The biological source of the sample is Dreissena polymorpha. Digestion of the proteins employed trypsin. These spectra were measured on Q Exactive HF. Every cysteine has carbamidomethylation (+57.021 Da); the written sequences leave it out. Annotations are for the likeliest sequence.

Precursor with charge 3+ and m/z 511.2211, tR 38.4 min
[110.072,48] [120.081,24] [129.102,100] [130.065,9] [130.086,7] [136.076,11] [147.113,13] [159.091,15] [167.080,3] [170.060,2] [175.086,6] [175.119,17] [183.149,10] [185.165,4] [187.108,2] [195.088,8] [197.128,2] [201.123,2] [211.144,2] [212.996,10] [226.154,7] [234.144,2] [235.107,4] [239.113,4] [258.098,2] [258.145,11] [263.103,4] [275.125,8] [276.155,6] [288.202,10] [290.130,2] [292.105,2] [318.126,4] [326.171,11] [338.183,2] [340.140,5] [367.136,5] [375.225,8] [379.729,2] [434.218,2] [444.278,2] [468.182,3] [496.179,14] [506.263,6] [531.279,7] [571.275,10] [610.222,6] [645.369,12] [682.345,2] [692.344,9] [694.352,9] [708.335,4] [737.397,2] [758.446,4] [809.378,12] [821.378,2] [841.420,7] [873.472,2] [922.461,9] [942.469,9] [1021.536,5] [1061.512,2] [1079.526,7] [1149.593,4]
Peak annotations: y1 (147.11) | y2 (276.16) | y3 (375.23) | y4 (506.26) | y5 (692.34) | b2 (195.09) | b4 (367.14) | b5 (496.18) | b6 (610.22) | y1-H2O (129.10) | y1-NH3 (130.09) | y2-H2O (258.15) | b3-H2O (292.11) | a5 (468.18) | imm(H) (110.07) | imm(W) (159.09)
Match: HGDGENTEWMVEK
Reliability: very strong
Formula: C64H94N18O24S; Matched intensity: 48%; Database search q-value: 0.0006; Protein match: Lipoxygenase domain-containing protein (DPMN_013206, A0A9D4S276); Taxon: Dreissena polymorpha; Measured neutral mass: 1530.641 Da; Residues the ladder does not order: H1-G2, D3-G4, T7-E8